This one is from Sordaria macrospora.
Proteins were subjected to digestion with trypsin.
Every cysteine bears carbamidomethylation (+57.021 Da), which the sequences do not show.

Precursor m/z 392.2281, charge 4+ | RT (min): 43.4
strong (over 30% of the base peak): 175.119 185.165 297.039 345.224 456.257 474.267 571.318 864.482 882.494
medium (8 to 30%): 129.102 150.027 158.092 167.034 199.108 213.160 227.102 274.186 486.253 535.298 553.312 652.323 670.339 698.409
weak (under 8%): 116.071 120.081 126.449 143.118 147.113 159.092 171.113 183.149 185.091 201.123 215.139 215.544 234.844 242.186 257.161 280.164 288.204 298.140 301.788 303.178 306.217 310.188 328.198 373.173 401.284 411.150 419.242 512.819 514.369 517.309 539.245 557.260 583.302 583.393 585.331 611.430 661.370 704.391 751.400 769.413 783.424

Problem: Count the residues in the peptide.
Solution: Its length is 14 residues.

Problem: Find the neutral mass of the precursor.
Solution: The m/z less the proton mass (1.00728), all multiplied by 4, is 1564.883 Da.

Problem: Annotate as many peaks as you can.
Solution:
m/z 143.12: internal AV-CO
m/z 158.09: y1-NH3+
m/z 171.11: internal AV
m/z 175.12: y1+
m/z 185.09: internal PS
m/z 185.17: a2+
m/z 199.11: internal PE-CO
m/z 201.12: internal SL
m/z 213.16: b2+
m/z 227.10: internal PE
m/z 242.19: internal LK
m/z 257.16: y2-NH3+
m/z 274.19: y2+
m/z 298.14: internal PEA
m/z 328.20: y3-NH3+
m/z 345.22: y3+
m/z 373.17: internal KED
m/z 456.26: y4-H2O+
m/z 474.27: y4+
m/z 486.25: internal LKED
m/z 553.31: y5-H2O+
m/z 571.32: y5+
m/z 698.41: b6+
m/z 864.48: b8-H2O+
m/z 882.49: b8+

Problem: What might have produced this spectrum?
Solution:
1. IVLKEDPSLPEAVR, probability 0.99

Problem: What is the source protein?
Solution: asparagine--tRNA ligase (SMACR_02218, A0A8S8ZUV0), residues 121 to 134.

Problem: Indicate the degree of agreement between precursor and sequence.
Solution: By calculation the m/z is 392.2279, which means an error of +0.5 ppm.

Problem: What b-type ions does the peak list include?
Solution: b2, b6 and b8.